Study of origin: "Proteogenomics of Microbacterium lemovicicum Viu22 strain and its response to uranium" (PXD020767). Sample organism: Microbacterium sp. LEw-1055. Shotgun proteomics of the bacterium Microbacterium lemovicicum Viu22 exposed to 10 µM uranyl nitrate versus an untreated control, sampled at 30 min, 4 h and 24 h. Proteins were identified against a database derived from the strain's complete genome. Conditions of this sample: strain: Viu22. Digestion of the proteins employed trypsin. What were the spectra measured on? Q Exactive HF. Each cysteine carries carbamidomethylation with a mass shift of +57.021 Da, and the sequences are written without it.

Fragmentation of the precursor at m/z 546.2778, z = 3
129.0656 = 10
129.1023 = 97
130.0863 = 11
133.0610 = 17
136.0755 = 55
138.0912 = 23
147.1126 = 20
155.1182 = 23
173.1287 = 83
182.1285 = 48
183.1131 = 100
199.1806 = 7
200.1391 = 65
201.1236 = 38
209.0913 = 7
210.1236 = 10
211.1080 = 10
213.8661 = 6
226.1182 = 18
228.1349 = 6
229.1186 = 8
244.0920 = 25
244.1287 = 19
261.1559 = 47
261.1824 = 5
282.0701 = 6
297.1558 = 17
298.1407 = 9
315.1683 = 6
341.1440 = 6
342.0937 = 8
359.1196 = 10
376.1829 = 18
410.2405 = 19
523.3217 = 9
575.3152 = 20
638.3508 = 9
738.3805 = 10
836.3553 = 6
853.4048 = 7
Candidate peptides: {"QVSLLDQDYAKDNK": "99%"}
Modifications: none
Monoisotopic mass: 1635.8104 Da
Precursor mass error: +0.7 ppm
Bond coverage: 8 of 13
Neutral mass: 1635.812 Da
Order not shown by the fragments: Q1-V2, L4-Q7, A10-K11
Peaks accounted for:
129.0656 = 10 <?>
129.1023 = 97 <y1-H2O>
130.0863 = 11 <y1-NH3>
133.0610 = 17 <?>
136.0755 = 55 <immonium Y>
138.0912 = 23 <?>
147.1126 = 20 <y1>
155.1182 = 23 <?>
173.1287 = 83 <?>
182.1285 = 48 <?>
183.1131 = 100 <?>
199.1806 = 7 <?>
200.1391 = 65 <a2>
201.1236 = 38 <?>
209.0913 = 7 <?>
210.1236 = 10 <b2-H2O>
211.1080 = 10 <b2-NH3>
213.8661 = 6 <?>
226.1182 = 18 <?>
228.1349 = 6 <b2>
229.1186 = 8 <?>
244.0920 = 25 <?>
244.1287 = 19 <y2-NH3>
261.1559 = 47 <y2>
261.1824 = 5 <?>
282.0701 = 6 <?>
297.1558 = 17 <b3-H2O>
298.1407 = 9 <b3-NH3>
315.1683 = 6 <b3>
341.1440 = 6 <?>
342.0937 = 8 <?>
359.1196 = 10 <internal DQD>
376.1829 = 18 <y3>
410.2405 = 19 <b4-H2O>
523.3217 = 9 <b5-H2O>
575.3152 = 20 <y5>
638.3508 = 9 <b6-H2O>
738.3805 = 10 <y6>
836.3553 = 6 <?>
853.4048 = 7 <y7>